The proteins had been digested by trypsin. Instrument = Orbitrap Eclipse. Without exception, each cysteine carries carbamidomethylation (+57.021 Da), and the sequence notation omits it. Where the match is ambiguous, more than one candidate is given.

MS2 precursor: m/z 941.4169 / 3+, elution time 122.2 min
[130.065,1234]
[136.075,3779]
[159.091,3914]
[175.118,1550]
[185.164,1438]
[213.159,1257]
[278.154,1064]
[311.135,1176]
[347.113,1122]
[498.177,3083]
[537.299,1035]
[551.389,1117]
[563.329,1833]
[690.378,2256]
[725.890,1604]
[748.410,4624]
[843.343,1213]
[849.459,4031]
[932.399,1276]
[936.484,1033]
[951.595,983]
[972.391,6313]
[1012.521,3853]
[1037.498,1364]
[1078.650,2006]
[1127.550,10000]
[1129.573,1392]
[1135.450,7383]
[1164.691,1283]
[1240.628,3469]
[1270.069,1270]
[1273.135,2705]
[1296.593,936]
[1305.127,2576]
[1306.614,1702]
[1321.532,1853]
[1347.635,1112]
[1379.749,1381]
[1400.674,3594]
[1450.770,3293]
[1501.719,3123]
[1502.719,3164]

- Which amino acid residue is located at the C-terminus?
  The residue is arginine (R).

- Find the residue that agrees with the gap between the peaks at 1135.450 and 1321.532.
  Measured gap 186.082 versus residue mass 186.079: a match to tryptophan (W).

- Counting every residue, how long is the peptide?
  22 residues long.

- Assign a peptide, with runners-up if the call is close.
  1. HCAEPFTEYWTCIDYTGQQLFR (confidence 0.99)

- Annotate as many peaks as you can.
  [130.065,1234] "?"
[136.075,3779] "imm(Y)"
[159.091,3914] "imm(W)"
[175.118,1550] "y1"
[185.164,1438] "?"
[213.159,1257] "?"
[278.154,1064] "?"
[311.135,1176] "?"
[347.113,1122] "?"
[498.177,3083] "b4"
[537.299,1035] "?"
[551.389,1117] "?"
[563.329,1833] "y4"
[690.378,2256] "?"
[725.890,1604] "?"
[748.410,4624] "y6"
[843.343,1213] "b7"
[849.459,4031] "y7"
[932.399,1276] "?"
[936.484,1033] "?"
[951.595,983] "?"
[972.391,6313] "b8"
[1012.521,3853] "y8"
[1037.498,1364] "?"
[1078.650,2006] "?"
[1127.550,10000] "y9"
[1129.573,1392] "?"
[1135.450,7383] "b9"
[1164.691,1283] "?"
[1240.628,3469] "y10"
[1270.069,1270] "?"
[1273.135,2705] "?"
[1296.593,936] "?"
[1305.127,2576] "?"
[1306.614,1702] "?"
[1321.532,1853] "b10"
[1347.635,1112] "?"
[1379.749,1381] "?"
[1400.674,3594] "y11"
[1450.770,3293] "?"
[1501.719,3123] "y12"
[1502.719,3164] "y12 13C"

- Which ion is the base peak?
  Ion: y9. m/z: 1127.550. Corresponds to the last 9 residues (DYTGQQLFR), charge 1+.

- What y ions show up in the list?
  y1, y4, y6, y7, y8, y9, y10, y11 and y12.